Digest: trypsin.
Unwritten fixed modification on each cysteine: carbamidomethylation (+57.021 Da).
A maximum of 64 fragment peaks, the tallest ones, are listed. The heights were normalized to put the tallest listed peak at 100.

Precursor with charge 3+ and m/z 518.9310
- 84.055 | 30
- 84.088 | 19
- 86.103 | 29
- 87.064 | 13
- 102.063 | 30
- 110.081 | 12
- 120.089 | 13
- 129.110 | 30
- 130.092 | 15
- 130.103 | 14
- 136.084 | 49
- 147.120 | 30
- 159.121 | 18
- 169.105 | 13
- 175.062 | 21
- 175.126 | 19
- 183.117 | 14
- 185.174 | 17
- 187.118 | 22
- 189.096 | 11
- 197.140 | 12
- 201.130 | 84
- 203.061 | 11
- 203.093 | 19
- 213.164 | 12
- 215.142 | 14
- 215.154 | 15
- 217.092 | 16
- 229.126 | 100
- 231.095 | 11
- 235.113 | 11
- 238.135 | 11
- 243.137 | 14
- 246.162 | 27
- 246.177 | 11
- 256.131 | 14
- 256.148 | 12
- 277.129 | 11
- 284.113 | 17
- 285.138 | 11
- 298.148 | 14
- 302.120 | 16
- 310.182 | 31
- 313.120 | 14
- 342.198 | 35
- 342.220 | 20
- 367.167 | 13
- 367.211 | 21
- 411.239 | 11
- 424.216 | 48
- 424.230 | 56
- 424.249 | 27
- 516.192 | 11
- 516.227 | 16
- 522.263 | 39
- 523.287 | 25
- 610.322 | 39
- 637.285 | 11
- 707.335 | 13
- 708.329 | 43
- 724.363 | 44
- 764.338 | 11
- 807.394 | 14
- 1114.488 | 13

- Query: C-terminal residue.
  That is lysine (K).

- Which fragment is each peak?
  y2 at 310.182; y4 at 424.216; y5 at 523.287; y6 at 610.322; y7 at 724.363; y11 at 1114.488; b3 at 342.198; y7-NH3 at 707.335

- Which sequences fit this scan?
  VEIVSSSENSVGGYK, probability 0.99

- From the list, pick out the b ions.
  b3.

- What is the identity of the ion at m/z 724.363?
  Ion: y7. m/z: 724.363. Corresponds to the last 7 residues (NSVGGYK), charge 1+.

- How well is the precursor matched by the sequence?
  Theory gives m/z 518.9264; the error is then +8.9 ppm.